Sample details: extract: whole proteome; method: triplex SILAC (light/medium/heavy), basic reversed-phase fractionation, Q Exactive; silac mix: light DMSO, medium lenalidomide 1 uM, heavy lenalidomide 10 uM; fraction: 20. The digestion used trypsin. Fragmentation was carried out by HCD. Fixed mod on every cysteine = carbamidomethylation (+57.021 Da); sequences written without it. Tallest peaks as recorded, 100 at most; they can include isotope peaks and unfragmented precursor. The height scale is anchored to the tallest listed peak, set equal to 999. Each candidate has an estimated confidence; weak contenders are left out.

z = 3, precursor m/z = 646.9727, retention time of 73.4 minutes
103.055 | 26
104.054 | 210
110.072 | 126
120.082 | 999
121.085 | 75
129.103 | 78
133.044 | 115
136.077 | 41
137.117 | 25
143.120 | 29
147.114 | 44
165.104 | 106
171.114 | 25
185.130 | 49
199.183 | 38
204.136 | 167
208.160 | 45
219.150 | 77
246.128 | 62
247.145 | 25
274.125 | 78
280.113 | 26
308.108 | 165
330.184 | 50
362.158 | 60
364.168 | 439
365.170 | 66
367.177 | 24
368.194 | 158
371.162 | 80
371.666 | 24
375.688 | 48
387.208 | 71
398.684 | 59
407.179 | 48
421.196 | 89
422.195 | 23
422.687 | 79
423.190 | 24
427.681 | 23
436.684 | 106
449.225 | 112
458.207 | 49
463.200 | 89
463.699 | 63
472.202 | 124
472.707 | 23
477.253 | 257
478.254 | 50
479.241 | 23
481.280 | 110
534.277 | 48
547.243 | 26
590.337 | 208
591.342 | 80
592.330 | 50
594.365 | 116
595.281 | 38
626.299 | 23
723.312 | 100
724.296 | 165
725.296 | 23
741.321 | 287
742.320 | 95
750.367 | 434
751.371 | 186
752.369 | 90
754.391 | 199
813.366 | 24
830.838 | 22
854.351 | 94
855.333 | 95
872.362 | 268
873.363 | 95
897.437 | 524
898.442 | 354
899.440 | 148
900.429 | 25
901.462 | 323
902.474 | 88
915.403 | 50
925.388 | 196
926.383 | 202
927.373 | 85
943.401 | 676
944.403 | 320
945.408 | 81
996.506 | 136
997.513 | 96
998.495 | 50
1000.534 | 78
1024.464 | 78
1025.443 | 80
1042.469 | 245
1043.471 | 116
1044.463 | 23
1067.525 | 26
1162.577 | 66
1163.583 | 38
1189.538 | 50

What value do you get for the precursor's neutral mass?
By the relation M = (m/z − 1.00728) × 3, M is 1937.896 Da.

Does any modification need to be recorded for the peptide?
Negative.

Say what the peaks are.
147.114 (y1); 204.136 (y2); 364.168 (y3); 477.253 (y4); 590.337 (y5); 750.367 (y6); 375.688 (y6^2); 897.437 (y7); 449.225 (y7^2); 996.506 (y8); 534.277 (y9^2); 367.177 (b3); 626.299 (b6); 741.321 (b7); 371.162 (b7^2); 872.362 (b8); 436.684 (b8^2); 943.401 (b9); 472.202 (b9^2); 1042.469 (b10); 1189.538 (b11); 129.103 (y1-H2O); 723.312 (b7-H2O); 724.296 (b7-NH3); 362.158 (b7-H2O^2); 854.351 (b8-H2O); 855.333 (b8-NH3); 427.681 (b8-H2O^2); 925.388 (b9-H2O); 463.200 (b9-H2O^2); 1024.464 (b10-H2O); 1025.443 (b10-NH3); 915.403 (a9); 143.120 (internal AV-CO); 171.114 (internal AV); 219.150 (internal VF-CO); 246.128 (internal CL-CO); 247.145 (internal VF); 274.125 (internal CL); 280.113 (internal FC-CO); 308.108 (internal FC); 387.208 (internal CLL); 407.179 (internal VFC); 421.196 (internal FCL); 547.243 (internal CLLC); 104.054 (immonium M); 110.072 (immonium H); 120.082 (immonium F); 133.044 (immonium C(cam)); 121.085 (immonium F 13C); 365.170 (y3 13C); 371.666 (b7^2 13C); 422.195 (internal FCL 13C); 463.699 (b9-H2O^2 13C); 472.707 (b9^2 13C); 478.254 (y4 13C); 591.342 (y5 13C); 725.296 (b7-NH3 13C); 742.320 (b7 13C); 751.371 (y6 13C); 752.369 (y6 13C2); 873.363 (b8 13C); 898.442 (y7 13C); 899.440 (y7 13C2); 926.383 (b9-H2O 13C); 944.403 (b9 13C); 945.408 (b9 13C2); 997.513 (y8 13C); 1043.471 (b10 13C)

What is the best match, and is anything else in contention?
{"QTHTGTDMAVFCLLCGK": "very strong"}

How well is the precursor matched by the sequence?
The deviation from the calculated m/z of 646.9672 is +8.5 ppm.

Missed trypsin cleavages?
There are none.